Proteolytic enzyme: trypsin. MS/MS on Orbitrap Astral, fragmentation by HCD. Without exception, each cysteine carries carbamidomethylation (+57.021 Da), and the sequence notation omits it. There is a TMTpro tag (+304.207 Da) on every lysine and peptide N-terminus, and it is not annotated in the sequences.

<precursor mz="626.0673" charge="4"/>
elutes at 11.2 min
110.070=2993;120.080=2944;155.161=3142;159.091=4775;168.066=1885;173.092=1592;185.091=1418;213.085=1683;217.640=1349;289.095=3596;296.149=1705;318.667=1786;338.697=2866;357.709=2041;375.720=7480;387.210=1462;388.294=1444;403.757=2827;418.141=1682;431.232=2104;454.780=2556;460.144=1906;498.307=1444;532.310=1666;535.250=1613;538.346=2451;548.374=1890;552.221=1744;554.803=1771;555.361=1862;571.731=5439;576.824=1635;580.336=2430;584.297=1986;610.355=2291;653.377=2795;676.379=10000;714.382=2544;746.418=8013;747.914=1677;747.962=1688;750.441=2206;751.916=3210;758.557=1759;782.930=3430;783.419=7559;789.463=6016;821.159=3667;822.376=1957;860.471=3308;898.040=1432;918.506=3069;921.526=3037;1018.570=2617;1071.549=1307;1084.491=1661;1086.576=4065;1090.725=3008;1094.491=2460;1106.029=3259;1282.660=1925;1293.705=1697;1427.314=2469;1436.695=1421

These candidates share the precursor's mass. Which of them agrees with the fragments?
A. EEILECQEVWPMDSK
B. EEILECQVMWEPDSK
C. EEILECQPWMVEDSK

Final answer: B, EEILECQVMWEPDSK.

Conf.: very high, 99%
What each peak is: Imm-W at 159.091, y4++ at 375.720, y5-H2O++ at 431.232, y2+ at 538.346, y3+ at 653.377, b3+ at 676.379, y4+ at 750.441, b4+ at 789.463, b5+ at 918.506, b9+ at 1436.695